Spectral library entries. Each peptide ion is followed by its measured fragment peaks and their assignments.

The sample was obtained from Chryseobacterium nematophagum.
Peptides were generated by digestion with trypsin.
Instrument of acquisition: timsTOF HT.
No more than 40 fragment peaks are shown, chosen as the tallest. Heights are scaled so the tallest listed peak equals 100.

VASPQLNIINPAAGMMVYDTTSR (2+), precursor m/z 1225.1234
2449.226 <100> (precursor+)
2192.082 <11> (y20+)
936.548 <6> (b9+)
823.471 <5> (b8+)
2432.196 <5>
1050.591 <5> (b10+)
1399.641 <4> (y13+)
710.381 <4> (b7+)
1216.599 <4> (precursor-NH3++)
596.338 <4> (b6+)
742.332 <4> (y6+)
1050.600 <4>
1160.513 <3> (y10+)
1513.677 <3> (y14+)
936.556 <3>
1140.562 <3> (y21++ M+1)
596.346 <3>
2281.110 <3>
806.439 <2> (b8-NH3+)
1513.669 <2>
2450.127 <2>
579.276 <1> (y5+)
464.250 <1> (y4+)
1140.062 <1> (y21++)
1626.753 <1> (y15+)
972.446 <1> (y8+)
483.253 <1> (b5+)
795.476 <1> (a8+)
1216.103 <1> (precursor-H2O++)
1400.609 <1>
679.417 <1> (int. PQLNII)
1218.118 <1>
Estimated confidence: 99%

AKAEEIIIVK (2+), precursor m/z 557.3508
1114.639 <100>
741.322 <71>
914.557 <70> (y8+)
1114.555 <56>
887.468 <54>
626.295 <32>
719.331 <30>
555.256 <26>
754.425 <25>
898.486 <22>
870.455 <18>
521.833 <17> (y9++)
328.127 <17>
441.213 <16>
659.256 <16>
330.130 <15>
735.419 <15>
871.439 <14>
501.284 <12>
724.295 <12>
585.436 <11> (y5+)
443.215 <11>
843.523 <11> (y7+)
724.286 <11>
730.395 <11>
548.782 <10>
1079.525 <10>
511.270 <10>
714.355 <9>
899.478 <9>
609.269 <9>
614.349 <9> (a6+)
724.305 <9>
714.484 <9> (y6+)
549.271 <8>
300.135 <8>
967.577 <8> (b9+)
311.099 <8>
642.347 <8> (b6+)
413.221 <8>
Estimated confidence: 99%